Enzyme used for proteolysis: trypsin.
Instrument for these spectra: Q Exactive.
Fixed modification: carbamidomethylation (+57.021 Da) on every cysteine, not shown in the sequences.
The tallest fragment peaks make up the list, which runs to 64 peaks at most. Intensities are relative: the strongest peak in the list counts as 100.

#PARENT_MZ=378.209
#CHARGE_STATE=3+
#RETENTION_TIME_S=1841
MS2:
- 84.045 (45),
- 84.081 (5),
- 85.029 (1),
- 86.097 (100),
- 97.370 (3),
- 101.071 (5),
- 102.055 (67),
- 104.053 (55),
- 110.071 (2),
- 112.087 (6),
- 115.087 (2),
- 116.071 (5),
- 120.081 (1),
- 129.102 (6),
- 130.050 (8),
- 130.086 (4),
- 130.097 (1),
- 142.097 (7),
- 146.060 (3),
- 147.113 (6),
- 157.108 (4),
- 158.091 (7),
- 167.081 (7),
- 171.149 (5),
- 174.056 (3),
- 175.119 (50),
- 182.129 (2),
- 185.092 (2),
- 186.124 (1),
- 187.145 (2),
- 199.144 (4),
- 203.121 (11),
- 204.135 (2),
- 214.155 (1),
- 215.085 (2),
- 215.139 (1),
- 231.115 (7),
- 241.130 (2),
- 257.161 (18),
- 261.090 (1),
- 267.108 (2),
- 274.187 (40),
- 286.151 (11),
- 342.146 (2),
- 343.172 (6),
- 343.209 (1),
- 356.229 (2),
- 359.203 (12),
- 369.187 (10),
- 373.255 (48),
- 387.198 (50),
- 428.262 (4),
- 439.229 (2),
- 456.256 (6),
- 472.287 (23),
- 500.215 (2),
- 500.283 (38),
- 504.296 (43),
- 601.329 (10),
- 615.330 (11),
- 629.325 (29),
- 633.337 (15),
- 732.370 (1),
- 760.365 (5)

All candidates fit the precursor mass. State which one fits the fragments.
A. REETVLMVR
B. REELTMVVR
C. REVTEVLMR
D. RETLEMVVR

It's D: RETLEMVVR.

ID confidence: almost certain
Assigned peaks:
84.045 E-18 immonium
86.097 L/I immonium
102.055 E immonium
104.053 M immonium
112.087 R-17 immonium
157.108 y1-18
158.091 y1-17
171.149 int. VV-28
175.119 y1
187.145 int. TL-28
199.144 int. VV
203.121 int. MV-28
215.139 int. TL
231.115 int. MV
257.161 y2-17
261.090 int. EM
274.187 y2
286.151 b2
356.229 y3-17
359.203 a3
369.187 b3-18
373.255 y3
387.198 b3
472.287 a4
500.283 b4
504.296 y4
601.329 a5
615.330 y5-18
629.325 b5
633.337 y5
732.370 a6
760.365 b6